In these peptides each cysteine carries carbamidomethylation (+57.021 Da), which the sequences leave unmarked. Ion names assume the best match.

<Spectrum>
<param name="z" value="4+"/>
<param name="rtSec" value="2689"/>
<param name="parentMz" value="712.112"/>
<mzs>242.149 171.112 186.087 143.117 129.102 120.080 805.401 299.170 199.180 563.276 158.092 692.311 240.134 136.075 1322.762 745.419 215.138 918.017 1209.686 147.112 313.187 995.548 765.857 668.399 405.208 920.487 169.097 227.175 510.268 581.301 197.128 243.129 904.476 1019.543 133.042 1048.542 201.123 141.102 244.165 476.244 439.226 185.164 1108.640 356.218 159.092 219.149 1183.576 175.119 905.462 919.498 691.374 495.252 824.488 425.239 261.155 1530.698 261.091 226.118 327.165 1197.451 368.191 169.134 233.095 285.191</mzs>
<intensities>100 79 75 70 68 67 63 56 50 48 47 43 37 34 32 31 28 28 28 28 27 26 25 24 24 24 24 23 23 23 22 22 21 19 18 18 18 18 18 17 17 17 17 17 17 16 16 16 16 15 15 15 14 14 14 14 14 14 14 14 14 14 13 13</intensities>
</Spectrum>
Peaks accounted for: Imm-F (120.080), y1-H2O (129.102), a2 (143.117), y1 (147.112), b2 (171.112), int. AAP (240.134), b3 (242.149), y2 (261.155), a4 (285.191), b4 (313.187), int. PAAGA (368.191), y4 (405.208), int. PAAGAA (439.226), y5 (476.244), y6 (563.276), y8 (805.401), y9 (904.476)
Proposed peptides:
* AVAAPAAGAAAAAEEKTEFDVVLESAGSNK [90%]
Formula: C122H197N33O45
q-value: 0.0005
Measured neutral mass: 2844.419 Da
Order not fixed by the main ion series: A1-V2, P5-V21, L23-E24, G27-S28

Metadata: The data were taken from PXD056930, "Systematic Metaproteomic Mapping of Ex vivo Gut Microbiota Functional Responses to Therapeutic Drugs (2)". Experimental condition: organism: human gut metagenome; material: feces (ex vivo cultured gut microbiota). Digested with trypsin. Fragment spectra were generated by HCD and measured on Orbitrap Exploris 480.